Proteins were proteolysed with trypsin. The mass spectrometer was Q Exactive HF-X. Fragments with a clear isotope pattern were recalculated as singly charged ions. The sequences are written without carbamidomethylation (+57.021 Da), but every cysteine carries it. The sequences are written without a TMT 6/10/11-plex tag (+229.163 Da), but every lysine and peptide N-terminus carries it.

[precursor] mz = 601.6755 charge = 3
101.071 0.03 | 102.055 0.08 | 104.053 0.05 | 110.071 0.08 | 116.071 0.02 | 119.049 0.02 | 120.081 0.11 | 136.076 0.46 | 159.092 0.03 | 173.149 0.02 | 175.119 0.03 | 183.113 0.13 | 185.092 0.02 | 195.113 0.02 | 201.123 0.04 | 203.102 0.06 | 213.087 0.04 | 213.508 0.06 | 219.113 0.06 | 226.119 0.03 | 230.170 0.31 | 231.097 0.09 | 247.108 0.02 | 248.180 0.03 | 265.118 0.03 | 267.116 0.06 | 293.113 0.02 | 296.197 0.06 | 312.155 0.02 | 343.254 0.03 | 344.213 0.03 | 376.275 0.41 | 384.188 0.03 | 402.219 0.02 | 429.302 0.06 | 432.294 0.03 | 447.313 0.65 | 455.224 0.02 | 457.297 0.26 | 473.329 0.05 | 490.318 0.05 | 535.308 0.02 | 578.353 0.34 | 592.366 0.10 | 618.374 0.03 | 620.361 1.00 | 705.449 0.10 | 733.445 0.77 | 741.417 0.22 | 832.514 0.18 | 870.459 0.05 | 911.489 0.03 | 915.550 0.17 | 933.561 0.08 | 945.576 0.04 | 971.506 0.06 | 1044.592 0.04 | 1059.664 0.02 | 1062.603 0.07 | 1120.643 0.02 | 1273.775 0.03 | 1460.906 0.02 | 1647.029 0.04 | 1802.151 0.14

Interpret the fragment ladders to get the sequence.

Precursor neutral mass is 1802.005 Da (m/z 601.6755, charge state 3+).

y series, read from the C-terminus, beginning at water plus a proton (19.018):
y1 376.275: +357.257 = K(+229.16)
y2 447.313: +71.038 = A
y3 578.353: +131.040 = M
y4 741.417: +163.064 = Y
y5 870.459: +129.042 = E
y6 971.506: +101.047 = T
From: last y ion; to: whole peptide (MH+); difference: 831.51 = an open gap

b ions in order from the N-terminus, measured from a proton (1.007):
b(n) 344.213: +343.206 = perhaps N, or G + G, after taking off the terminal +229.16
b(n) 457.297: +113.084 = L/I
b(n) 620.361: +163.064 = Y
b(n) 733.445: +113.084 = L/I
b(n) 832.514: +99.069 = V
b(n) 933.561: +101.047 = T
b(n) 1062.603: +129.042 = E

The steps fix [gap 343.206]LYLVTEYMAK, where a mass stands for residues that they leave open. L stands for leucine or isoleucine, which have the same mass.

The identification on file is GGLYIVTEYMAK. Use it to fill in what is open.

[+229.1629]-GG weighs 343.206, for the gap of 343.206.
Whole peptide: calculated 1802.005 Da, measured 1802.005.

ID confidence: 0.99
Annotated peaks: 376.275 -> y1, 447.313 -> y2, 578.353 -> y3, 741.417 -> y4, 870.459 -> y5, 971.506 -> y6, 344.213 -> b2, 457.297 -> b3, 620.361 -> b4, 733.445 -> b5, 832.514 -> b6, 933.561 -> b7, 1062.603 -> b8, 915.550 -> b7-H2O, 1044.592 -> b8-H2O, 429.302 -> a3, 592.366 -> a4, 705.449 -> a5, 183.113 -> VT-H2O internal, 201.123 -> VT internal, 203.102 -> TE-CO internal, 213.087 -> TE-H2O internal, 231.097 -> TE internal, 265.118 -> EY-CO internal, 293.113 -> EY internal, 102.055 -> imm(E), 104.053 -> imm(M), 136.076 -> imm(Y), 230.170 -> intact tag